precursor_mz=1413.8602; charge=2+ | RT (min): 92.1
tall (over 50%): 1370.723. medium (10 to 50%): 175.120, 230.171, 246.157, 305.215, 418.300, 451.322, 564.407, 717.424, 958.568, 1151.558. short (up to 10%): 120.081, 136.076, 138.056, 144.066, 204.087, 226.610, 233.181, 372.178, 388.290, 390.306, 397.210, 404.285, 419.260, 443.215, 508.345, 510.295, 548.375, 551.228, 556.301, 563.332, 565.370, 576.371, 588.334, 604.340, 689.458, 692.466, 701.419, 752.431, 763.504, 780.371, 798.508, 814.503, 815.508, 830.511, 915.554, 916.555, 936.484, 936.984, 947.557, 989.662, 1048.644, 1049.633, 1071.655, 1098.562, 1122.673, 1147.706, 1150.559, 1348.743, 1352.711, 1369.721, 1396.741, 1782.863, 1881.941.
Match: (tmtpro)-NGQLIQLPVAEIVVGDIAQIK(tmtpro)
Posterior probability: 0.99
Mods: a TMTpro tag on the N-terminus and a TMTpro tag on K21; Precursor error: +6.5 ppm; Explained intensity: 27%; Backbone bonds with an ion: 12 of 20; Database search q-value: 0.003; Organism: Mus musculus; Neutral mass: 2825.706 Da
Peak identities:
451.322 → y1 +K(tmtpro)
564.407 → y2 +I
692.466 → y3 +Q
763.504 → y4 +A
1048.644 → y7 +GDI
1147.706 → y8 +V
419.260 → b1 +(tmtpro)-N
604.340 → b3 +GQ
717.424 → b4 +L
830.511 → b5 +I
958.568 → b6 +Q
1071.655 → b7 +L
397.210 → internal PVAE
510.295 → internal PVAEI
305.215 → tag ion

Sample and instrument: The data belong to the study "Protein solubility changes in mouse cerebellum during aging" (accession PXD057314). Sample: Mus musculus. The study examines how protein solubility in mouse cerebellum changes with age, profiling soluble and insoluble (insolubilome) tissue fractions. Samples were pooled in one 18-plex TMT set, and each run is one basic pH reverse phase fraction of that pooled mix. The sample: run type: fraction series; material: cerebellum; fraction: 20. Digestion protease: trypsin. The mass spectrometer used was Orbitrap Exploris 480, with HCD as the fragmentation method.